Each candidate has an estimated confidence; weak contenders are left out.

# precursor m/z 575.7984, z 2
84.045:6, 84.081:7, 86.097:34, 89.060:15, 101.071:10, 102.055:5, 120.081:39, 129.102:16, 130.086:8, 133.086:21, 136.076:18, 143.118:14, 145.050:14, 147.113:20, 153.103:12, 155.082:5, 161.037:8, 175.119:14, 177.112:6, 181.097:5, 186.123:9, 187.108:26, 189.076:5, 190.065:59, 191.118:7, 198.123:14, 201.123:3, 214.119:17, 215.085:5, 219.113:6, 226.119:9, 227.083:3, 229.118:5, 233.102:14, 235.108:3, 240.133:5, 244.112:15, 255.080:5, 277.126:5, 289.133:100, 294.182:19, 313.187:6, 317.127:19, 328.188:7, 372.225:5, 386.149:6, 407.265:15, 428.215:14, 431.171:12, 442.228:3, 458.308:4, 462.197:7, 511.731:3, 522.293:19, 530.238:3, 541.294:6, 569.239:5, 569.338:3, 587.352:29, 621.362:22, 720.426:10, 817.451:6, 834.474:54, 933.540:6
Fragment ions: 147.11 [y1], 294.18 [y2], 407.27 [y3], 522.29 [y4], 621.36 [y5], 720.43 [y6], 834.47 [y7], 933.54 [y8], 317.13 [b2], 431.17 [b3], 530.24 [b4], 129.10 [y1-18], 130.09 [y1-17], 817.45 [y7-17], 190.07 [a1], 289.13 [a2], 186.12 [int. VN-28], 201.12 [int. DL-28], 214.12 [int. VN], 229.12 [int. DL], 313.19 [int. VNV], 328.19 [int. VDL], 428.22 [int. NVVD], 84.08 [imm K-17], 86.10 [imm L/I], 120.08 [imm F]
First choice: [Carbamidomethyl]-C[Carbamidomethyl]VNVVDLFK (75%) or something else (25%)
Neutral mass: 1149.582 Da

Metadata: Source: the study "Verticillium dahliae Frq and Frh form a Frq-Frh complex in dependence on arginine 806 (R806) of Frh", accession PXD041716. Sample origin: Verticillium dahliae JR2. The sample: strain: JR2; material: mycelium; medium: simulated xylem medium; time: 2 days; extract: GFP pull-down eluate. The proteins underwent trypsin digestion. Source instrument: Q Exactive HF. Fragment peaks have been charge-reduced to 1+ wherever their charge could be determined.